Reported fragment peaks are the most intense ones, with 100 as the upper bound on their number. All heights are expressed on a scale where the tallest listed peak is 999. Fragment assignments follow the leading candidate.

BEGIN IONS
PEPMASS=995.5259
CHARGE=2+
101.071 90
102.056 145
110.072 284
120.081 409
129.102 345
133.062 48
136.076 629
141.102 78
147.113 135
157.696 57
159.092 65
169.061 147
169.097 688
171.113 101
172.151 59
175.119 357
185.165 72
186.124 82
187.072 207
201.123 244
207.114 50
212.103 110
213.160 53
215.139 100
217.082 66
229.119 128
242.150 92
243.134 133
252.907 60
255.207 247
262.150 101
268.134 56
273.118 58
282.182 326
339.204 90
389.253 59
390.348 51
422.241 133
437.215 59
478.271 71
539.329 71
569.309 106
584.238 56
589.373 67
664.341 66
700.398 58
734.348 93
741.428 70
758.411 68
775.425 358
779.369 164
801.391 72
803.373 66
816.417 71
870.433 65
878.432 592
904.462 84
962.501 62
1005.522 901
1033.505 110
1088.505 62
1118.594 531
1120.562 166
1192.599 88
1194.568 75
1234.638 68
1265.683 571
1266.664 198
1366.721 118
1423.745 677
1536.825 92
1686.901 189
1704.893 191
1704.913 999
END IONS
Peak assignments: y16 at 1704.913 | y9 at 1005.522 | internal-PA at 169.097 | y13 at 1423.745 | y11 at 1265.683 | y10 at 1118.594 | F immonium at 120.081 | y7 at 775.425 | y1 at 175.119 | internal-PAL at 282.182 | internal-SL at 201.123 | b2 at 187.072 | y16-H2O at 1686.901 | b2-H2O at 169.061 | a1 at 102.056 | y12 at 1366.721 | internal-LG at 171.113 | internal-IT at 215.139 | y14 at 1536.825 | internal-ALG at 242.150 | internal-PALG at 339.204 | y8 at 904.462 | internal-PA-CO at 141.102 | y7-NH3 at 758.411 | y5 at 589.373 | internal-ES at 217.082 | y3 at 389.253 | y6-H2O at 700.398 | b3-H2O at 268.134
Match: EGVPALGTFITEGESLTLR
Estimated probability: 99%
Calculated mass: 1989.0419 Da
Precursor mass error: -2.3 ppm
Matched intensity: 58%
Taxon: Trypanosoma brucei

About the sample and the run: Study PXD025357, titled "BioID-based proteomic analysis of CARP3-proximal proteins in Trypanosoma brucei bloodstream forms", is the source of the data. The analysed material came from Trypanosoma brucei. The sample: material: cells; time: bloodstream form. Protease used: trypsin. The measurements were made on Q Exactive. Charge deconvolution was applied to those fragments whose charge was readable.